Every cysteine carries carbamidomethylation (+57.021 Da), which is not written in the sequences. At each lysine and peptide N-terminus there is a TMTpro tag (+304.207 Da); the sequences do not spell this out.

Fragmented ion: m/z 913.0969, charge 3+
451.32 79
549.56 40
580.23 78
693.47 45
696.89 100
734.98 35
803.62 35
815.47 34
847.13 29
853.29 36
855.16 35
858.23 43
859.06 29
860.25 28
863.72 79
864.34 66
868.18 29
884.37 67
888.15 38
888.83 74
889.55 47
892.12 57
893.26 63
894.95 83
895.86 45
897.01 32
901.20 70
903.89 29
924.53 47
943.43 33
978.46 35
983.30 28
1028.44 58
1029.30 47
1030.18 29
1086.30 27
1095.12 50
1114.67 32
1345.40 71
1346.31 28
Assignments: 696.89 y9++ | 451.32 y1+ | 580.23 y2+ | 1345.40 b10+ | 1095.12 b18-H3PO4++ | 924.53 y5+ | 693.47 y3+ | 853.29 y4+ | 1346.31 b10+ M+1
Sequence: GESSASS[+79.9663]PEEPEEIACLEK
Match probability: 0.40
Other candidates: GESS[+79.9663]ASSPEEPEEIACLEK (0.15); GES[+79.9663]SASSPEEPEEIACLEK (0.15); GESSAS[+79.9663]SPEEPEEIACLEK (0.15)
Species: Mus musculus

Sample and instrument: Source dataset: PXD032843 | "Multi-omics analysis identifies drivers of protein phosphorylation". Organism: Mus musculus. Sample details: strain: Collaborative Cross strains (mixed in multiplex); material: kidney; treatment: fasted 6 hours; extract: Fe-NTA phosphopeptide enrichment; multiplexed samples: male and female mice of 58 Collaborative Cross strains plus pooled reference. The proteins underwent trypsin digestion. Fragmentation was carried out by CID. Fragment tolerance: 0.5 m/z.